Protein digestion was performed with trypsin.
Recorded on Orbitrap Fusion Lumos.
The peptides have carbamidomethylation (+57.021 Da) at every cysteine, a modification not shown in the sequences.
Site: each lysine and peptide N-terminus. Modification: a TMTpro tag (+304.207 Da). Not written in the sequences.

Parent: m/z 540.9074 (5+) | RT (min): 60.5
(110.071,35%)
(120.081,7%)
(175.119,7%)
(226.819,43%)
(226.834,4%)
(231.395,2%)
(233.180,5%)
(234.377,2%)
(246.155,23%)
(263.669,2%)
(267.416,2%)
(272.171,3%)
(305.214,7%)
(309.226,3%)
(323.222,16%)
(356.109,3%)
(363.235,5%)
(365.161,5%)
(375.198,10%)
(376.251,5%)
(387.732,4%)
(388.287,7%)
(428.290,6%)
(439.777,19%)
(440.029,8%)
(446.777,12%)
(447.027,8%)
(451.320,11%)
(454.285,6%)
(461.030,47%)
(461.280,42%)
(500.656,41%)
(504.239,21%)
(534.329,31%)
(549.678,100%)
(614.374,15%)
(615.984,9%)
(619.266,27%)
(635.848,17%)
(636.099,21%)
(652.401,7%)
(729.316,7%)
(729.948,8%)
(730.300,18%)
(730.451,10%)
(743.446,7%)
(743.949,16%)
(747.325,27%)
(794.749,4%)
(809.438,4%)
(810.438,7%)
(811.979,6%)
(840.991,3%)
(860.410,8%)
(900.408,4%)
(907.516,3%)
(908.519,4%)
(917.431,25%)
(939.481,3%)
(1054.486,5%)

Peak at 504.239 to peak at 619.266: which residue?
The interval measures 115.027 and matches aspartate (D), residue mass 115.027.

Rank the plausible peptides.
ALRPLPDKFHGLQDQ[+0.9840]EAR (confidence 99%)

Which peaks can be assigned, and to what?
110.07 [imm. H] | 120.08 [imm. F] | 175.12 [y1] | 246.16 [y2] | 305.21 [cleaved tag] | 323.22 [b3++] | 363.24 [b4-NH3++] | 365.16 [y6-H2O++] | 375.20 [y3] | 376.25 [b1] | 428.29 [b5++] | 500.66 [b8+++] | 504.24 [y4] | 534.33 [b7++] | 549.68 [b9+++] | 614.37 [b11+++] | 615.98 [y13+++] | 619.27 [y5] | 729.32 [y6-H2O] | 730.30 [y6-NH3] | 747.33 [y6] | 860.41 [y7] | 900.41 [y8-NH3] | 917.43 [y8] | 1054.49 [y9]

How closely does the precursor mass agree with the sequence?
The computed m/z is 540.9074; the error is therefore +0.1 ppm.